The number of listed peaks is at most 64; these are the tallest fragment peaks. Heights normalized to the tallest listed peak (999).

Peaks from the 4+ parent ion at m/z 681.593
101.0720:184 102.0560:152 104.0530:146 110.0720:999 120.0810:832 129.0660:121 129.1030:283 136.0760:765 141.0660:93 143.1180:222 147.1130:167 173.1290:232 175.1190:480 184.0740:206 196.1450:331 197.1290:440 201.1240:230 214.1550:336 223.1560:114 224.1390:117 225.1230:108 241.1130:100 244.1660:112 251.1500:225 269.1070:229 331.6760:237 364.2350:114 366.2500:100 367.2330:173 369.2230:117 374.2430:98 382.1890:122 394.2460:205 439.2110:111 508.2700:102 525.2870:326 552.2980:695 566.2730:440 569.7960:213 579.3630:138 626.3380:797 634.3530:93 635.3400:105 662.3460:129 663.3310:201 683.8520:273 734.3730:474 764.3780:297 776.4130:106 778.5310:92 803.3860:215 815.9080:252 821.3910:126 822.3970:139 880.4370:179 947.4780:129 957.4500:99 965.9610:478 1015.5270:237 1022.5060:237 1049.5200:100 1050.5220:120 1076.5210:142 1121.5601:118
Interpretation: QLGIMHLGNEYTDLAFRPDVMFR
Confidence: 0.99
Modified residues: none; Molecular formula: C122H187N33O34S2; Bonds covered: 11 of 22; From protein: GTPase FZO1 (uvs-5, Q7RXS3); Neutral mass: 2722.343 Da; Residues the ladder does not order: Q1-H6, G8-N9, A15-R17, P18-D19, V20-F22
Ion assignments:
| m/z | ion |
|---|---|
| 101.07 | a1 |
| 102.06 | imm E |
| 104.05 | imm M |
| 110.07 | imm H |
| 120.08 | imm F |
| 136.08 | imm Y |
| 175.12 | y1 |
| 214.16 | a2 |
| 223.16 | HL-CO internal |
| 224.14 | b2-H2O |
| 225.12 | b2-NH3 |
| 241.11 | MH-CO internal |
| 251.15 | HL internal |
| 269.11 | MH internal |
| 331.68 | b6-H2O²⁺ |
| 382.19 | IMH internal |
| 394.25 | b4-H2O |
| 439.21 | GIMH internal |
| 525.29 | b5-H2O |
| 552.30 | y4 |
| 569.80 | y9²⁺ |
| 626.34 | y10²⁺ |
| 662.35 | b6-H2O |
| 663.33 | b6-NH3 |
| 683.85 | y11²⁺ |
| 734.37 | y12²⁺ |
| 764.38 | y6 |
| 776.41 | b7-NH3 |
| 815.91 | y13²⁺ |
| 880.44 | y14²⁺ |
| 947.48 | b9-NH3 |
| 957.45 | y16-NH3²⁺ |
| 965.96 | y16²⁺ |
| 1022.51 | y17²⁺ |
| 1050.52 | y8-NH3 |
| 1076.52 | b10-NH3 |
| 1121.56 | y9-NH3 |

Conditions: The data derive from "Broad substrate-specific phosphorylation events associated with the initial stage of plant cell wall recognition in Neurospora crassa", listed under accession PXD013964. The sample under study is from Neurospora crassa. Sample details: strain: FGSC 2489; genotype: wild type; medium: Vogel's salts, pre-grown on 2% sucrose; treatment: D-galacturonic acid + L-rhamnose; dose: 1 mM each; time: 2 minute. Digestion protease: trypsin. Analysis was carried out on Q Exactive.